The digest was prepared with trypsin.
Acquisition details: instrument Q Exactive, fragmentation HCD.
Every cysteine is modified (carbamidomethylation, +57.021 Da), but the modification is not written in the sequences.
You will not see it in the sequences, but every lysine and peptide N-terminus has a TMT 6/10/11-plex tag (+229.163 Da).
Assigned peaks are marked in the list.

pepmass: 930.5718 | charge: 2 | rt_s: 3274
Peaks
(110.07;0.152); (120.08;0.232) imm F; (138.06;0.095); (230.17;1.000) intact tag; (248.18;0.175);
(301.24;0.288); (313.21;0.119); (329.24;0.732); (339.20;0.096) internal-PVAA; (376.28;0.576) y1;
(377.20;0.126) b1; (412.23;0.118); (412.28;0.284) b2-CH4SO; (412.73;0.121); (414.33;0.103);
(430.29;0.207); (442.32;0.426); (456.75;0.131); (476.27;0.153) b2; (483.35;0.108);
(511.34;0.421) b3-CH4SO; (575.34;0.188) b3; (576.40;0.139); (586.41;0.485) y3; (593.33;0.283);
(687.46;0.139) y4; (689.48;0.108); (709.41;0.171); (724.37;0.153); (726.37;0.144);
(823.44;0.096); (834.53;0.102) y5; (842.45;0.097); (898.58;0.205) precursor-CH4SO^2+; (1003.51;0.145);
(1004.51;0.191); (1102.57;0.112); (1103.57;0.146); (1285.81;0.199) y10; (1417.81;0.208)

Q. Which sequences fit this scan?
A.
- M(ox)VVPVAALFTPLK - 99%

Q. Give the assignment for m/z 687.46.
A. The signal at m/z 687.46 is annotated y4: the last 4 residues (TPLK), charge 1+.

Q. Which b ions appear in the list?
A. b1, b2 and b3.